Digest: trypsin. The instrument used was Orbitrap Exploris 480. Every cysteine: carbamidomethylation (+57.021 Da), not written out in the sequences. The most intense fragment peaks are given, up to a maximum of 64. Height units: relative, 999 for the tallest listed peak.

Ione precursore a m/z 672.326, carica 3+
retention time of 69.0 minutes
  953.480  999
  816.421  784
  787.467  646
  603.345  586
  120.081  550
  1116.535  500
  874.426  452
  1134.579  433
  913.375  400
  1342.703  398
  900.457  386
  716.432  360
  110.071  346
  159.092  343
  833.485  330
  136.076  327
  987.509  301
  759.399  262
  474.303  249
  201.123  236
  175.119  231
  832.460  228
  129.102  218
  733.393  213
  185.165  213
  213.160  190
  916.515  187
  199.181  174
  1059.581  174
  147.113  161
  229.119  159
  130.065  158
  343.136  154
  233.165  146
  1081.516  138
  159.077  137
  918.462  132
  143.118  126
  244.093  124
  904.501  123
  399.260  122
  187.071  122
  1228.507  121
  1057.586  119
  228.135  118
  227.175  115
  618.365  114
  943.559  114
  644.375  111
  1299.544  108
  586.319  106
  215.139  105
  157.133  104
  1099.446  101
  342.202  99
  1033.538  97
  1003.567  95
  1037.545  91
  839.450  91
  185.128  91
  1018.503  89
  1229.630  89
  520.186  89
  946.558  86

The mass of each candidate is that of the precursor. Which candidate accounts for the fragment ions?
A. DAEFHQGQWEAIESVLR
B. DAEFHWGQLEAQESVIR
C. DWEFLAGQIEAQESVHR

Result: A, DAEFHQGQWEAIESVLR. How many b and y ions does each candidate match? 11 for A, 5 for B and 1 for C.

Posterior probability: 0.99
Identified fragments: 175.119 = y1, 474.303 = y4, 603.345 = y5, 716.432 = y6, 787.467 = y7, 916.515 = y8, 187.071 = b2, 913.375 = b8, 1099.446 = b9, 1228.507 = b10, 1299.544 = b11, 586.319 = y5-17, 159.077 = a2, 110.071 = Imm-H, 120.081 = Imm-F, 159.092 = Imm-W